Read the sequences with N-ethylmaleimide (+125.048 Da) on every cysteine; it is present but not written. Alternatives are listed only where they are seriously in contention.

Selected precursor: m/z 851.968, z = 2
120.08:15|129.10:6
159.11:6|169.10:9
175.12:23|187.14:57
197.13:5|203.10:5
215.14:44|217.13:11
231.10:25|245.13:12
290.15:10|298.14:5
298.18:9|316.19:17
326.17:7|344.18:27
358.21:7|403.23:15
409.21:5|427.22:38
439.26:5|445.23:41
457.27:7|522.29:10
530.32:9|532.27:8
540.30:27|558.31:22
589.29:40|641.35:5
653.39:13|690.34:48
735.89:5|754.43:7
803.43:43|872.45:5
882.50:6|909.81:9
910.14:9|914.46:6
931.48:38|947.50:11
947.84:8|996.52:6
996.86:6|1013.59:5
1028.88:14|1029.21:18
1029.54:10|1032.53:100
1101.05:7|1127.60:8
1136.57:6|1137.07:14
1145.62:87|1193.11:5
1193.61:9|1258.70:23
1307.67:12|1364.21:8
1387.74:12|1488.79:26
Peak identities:
ion	m/z
y1 +R	175.12
y2 +D	290.15
y3 +I	403.23
y4 +E	532.27
y5 +G	589.29
y6 +T	690.34
y7 +L	803.43
y8 +Q	931.48
y9 +T	1032.53
y10 +L	1145.62
y11 +I	1258.70
y12 +E	1387.74
y13 +T	1488.79
b2 +TI	215.14
b3 +T	316.19
b4 +E	445.23
b5 +I	558.31
b9	1013.59
y8-NH3	914.46
y10-H2O	1127.60
y13-H2O^2	735.89
b2-H2O	197.13
b3-H2O	298.18
b4-H2O	427.22
b5-H2O	540.30
b6-H2O	653.39
b7-H2O	754.43
b8-H2O	882.50
a2	187.14
a5	530.32
int. TE-CO	203.10
int. TE	231.10
int. ITE-H2O	326.17
int. ITE	344.18
int. ITEI	457.27
Likeliest peptide: TITEILTQLTGEIDR
Estimated probability: 0.99
Runners-up: nothing close
Modified residues: none
Elemental formula: C73H127N19O27
Intensity explained: 77%
Cleavages seen: 13 of 14
Protein's organism: Drosophila melanogaster

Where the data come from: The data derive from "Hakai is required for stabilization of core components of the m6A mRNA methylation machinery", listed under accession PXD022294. Sample from Drosophila melanogaster. Protein digestion was performed with trypsin. Spectra were recorded on Q Exactive Plus using HCD fragmentation.